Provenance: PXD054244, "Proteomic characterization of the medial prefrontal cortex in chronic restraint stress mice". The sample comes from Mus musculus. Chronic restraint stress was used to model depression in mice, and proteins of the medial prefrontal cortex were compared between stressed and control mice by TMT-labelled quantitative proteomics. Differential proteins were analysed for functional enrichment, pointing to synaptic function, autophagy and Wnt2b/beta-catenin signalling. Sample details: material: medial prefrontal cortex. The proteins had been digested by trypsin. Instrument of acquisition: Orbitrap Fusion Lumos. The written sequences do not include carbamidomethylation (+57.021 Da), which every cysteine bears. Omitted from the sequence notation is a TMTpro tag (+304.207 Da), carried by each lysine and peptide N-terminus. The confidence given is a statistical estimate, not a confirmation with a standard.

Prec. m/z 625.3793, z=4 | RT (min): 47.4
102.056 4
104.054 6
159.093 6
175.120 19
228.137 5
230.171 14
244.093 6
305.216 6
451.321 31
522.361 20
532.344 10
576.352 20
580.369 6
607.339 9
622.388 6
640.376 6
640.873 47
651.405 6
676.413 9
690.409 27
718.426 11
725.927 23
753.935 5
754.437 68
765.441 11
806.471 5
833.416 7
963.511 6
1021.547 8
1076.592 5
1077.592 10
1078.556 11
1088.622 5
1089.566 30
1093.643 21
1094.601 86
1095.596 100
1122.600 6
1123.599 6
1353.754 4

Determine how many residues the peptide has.
It contains 15 residues.

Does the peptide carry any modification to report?
No, none.

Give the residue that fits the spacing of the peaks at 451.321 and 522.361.
The step is 71.040; alanine (A) has residue mass 71.037 and matches it.

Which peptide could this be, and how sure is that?
KEGLDEVAGIINEAK
Confidence: probable
Other possibilities: -

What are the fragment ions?
102.056 [Imm-E], 228.137 [internal-VAG], 305.216 [whole tag], 451.321 [y1], 522.361 [y2], 576.352 [b5^2], 640.873 [b6^2], 651.405 [y3], 690.409 [b7^2], 725.927 [b8^2], 754.437 [b9^2], 765.441 [y4]

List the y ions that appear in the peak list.
y1, y2, y3 and y4.

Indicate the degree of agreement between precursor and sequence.
The calculated value is m/z 625.3716, and the resulting error is +12.3 ppm.

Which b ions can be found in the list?
b5, b6, b7, b8 and b9.